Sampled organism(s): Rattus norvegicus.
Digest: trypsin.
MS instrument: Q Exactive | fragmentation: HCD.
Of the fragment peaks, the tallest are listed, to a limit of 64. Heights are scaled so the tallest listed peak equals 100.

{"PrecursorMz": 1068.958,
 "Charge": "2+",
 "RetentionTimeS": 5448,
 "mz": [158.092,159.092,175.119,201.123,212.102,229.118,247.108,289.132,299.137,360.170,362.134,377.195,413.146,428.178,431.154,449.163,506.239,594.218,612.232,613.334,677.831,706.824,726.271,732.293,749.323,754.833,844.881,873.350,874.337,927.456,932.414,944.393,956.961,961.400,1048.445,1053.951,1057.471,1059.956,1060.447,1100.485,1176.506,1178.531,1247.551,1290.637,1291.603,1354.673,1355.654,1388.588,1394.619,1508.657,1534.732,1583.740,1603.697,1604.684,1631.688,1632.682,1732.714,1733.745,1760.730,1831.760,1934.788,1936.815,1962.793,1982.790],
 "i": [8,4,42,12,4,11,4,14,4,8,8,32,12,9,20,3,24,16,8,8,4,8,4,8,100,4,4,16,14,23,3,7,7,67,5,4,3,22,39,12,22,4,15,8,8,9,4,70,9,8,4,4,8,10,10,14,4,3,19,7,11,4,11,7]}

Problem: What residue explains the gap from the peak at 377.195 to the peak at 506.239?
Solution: The difference is 129.044, which corresponds to glutamate (E), residue mass 129.043.

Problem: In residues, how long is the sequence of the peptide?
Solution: Residue count: 17.

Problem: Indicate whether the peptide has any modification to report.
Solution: Yes, it has cyclisation to pyroglutamate on the N-terminus.

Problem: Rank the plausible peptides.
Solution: (-17.03)-QYSSYNFFRPDNEEAMR, probability 99%

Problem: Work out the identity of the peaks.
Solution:
y1-NH3 158.092
y1 175.119
a2 247.108
y2-NH3 289.132
y3-NH3 360.170
b3 362.134
y3 377.195
b4-H2O 431.154
b4 449.163
y4 506.239
b5-H2O 594.218
b5 612.232
b6 726.271
y6-NH3 732.293
y6 749.323
y12-NH3++ 754.833
y13++ 844.881
b7 873.350
y8 961.400
parent-H2O++ 1059.956
parent-NH3++ 1060.447
y9-NH3 1100.485
b9 1176.506
y10-NH3 1247.551
b11 1388.588
y11-NH3 1394.619
y12-NH3 1508.657
b13 1631.688
b13 13C 1632.682
a14 1732.714
b14 1760.730
b15 1831.760
a16 1934.788
b16 1962.793

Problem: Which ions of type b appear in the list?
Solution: b3, b4, b5, b6, b7, b9, b11, b13, b14, b15 and b16.

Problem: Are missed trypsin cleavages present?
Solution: No missed cleavages.

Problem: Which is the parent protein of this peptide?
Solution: 6-phosphofructo-2-kinase/fructose-2,6-bisphosphatase 3 (Pfkfb3, O35552), residues 81 to 97.